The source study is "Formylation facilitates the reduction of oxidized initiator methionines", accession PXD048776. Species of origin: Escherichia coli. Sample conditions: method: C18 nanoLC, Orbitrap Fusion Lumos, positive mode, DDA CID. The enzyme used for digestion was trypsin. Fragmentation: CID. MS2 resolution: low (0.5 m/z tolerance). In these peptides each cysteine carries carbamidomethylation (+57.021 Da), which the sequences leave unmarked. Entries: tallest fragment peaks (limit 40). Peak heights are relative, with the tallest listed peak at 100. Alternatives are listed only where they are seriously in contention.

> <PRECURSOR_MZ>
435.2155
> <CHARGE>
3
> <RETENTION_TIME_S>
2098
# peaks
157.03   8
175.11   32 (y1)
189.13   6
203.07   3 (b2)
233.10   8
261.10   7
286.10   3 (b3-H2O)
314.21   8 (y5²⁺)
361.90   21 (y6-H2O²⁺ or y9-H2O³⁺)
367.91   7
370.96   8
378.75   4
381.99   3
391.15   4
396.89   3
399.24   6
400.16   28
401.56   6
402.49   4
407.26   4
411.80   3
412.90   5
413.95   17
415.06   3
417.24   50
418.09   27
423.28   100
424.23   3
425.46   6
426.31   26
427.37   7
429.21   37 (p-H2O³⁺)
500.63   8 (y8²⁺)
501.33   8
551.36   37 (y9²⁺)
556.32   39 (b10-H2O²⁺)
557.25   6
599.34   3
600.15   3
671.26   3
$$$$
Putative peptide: DSTM[+15.9949]IIISHDR [very likely, 95%]
Modified residues: oxidation on M4 | Theoretical neutral mass: 1302.6238 Da | Precursor mass error: +0.7 ppm | Explained intensity: 33% | Backbone bonds with an ion: 4 of 10 | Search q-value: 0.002